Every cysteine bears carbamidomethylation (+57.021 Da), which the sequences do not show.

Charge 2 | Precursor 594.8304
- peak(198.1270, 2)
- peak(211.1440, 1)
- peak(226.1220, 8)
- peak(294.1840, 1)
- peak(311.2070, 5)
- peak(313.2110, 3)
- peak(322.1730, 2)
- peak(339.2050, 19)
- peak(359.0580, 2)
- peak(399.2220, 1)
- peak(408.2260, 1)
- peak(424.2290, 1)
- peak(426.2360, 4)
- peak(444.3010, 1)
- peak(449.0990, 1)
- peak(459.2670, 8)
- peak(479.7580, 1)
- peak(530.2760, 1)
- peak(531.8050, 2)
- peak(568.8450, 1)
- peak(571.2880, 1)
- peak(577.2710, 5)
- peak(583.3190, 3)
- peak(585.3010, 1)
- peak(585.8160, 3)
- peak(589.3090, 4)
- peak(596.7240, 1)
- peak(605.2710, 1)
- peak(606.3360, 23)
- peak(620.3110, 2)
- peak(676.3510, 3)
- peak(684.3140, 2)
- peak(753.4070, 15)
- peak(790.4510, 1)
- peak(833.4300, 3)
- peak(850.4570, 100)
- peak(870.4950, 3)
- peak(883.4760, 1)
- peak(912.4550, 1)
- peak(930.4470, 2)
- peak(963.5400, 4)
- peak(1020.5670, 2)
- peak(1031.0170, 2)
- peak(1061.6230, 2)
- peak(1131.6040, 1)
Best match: not identified

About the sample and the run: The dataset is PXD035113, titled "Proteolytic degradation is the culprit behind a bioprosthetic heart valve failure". The material is from Homo sapiens. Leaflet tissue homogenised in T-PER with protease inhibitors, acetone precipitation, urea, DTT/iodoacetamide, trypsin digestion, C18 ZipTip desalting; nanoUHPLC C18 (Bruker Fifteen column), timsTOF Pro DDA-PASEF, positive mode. Enzymatic digestion was performed using trypsin.